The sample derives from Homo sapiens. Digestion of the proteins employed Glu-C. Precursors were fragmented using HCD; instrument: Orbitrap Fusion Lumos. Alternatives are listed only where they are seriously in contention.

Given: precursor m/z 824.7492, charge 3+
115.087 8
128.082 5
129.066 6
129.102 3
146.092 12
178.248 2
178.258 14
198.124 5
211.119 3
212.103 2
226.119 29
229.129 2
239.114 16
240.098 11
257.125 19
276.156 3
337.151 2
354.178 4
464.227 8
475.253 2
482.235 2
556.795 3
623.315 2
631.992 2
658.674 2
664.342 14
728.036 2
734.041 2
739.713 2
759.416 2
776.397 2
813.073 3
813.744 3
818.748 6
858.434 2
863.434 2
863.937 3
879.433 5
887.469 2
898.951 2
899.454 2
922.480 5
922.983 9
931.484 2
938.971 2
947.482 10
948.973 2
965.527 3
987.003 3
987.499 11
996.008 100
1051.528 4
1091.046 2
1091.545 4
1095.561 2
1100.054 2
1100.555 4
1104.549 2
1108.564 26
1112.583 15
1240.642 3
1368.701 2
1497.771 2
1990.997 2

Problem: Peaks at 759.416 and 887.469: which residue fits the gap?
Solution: The spacing of 128.053 matches glutamine (Q), whose residue mass is 128.059.

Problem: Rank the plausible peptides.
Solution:
1) QQPQPPATQQQQPQQQRGAAKE - 0.99

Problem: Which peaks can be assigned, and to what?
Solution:
276.156 y_2
475.253 y_5
759.416 y_7
887.469 y_8
1112.583 y_10
556.795 y_10++
1240.642 y_11
1368.701 y_12
863.434 y_15++
898.951 y_16++
947.482 y_17++
1990.997 y_18
996.008 y_18++
1108.564 y_20++
257.125 b_2
354.178 b_3
482.235 b_4
1104.549 b_10
1095.561 y_10-NH3
938.971 y_17-NH3++
987.003 y_18-H2O++
987.499 y_18-NH3++
1051.528 y_19-NH3++
1100.054 y_20-NH3++
239.114 b_2-H2O
240.098 b_2-NH3
337.151 b_3-NH3
464.227 b_4-H2O
229.129 a_2
818.748 precursor-H2O+++
129.066 internal GA
198.124 internal QP-CO
226.119 internal QP
623.315 internal PPATQQ
863.937 y_15++ isotope
899.454 y_16++ isotope
1100.555 y_20-NH3++ isotope

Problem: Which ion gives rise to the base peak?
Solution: That peak, m/z 996.008, is y_18++: the last 18 residues (PPATQQQQPQQQRGAAKE), charge 2+.

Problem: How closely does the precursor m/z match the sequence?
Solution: The calculated m/z comes out at 824.7495, for an error of -0.3 ppm.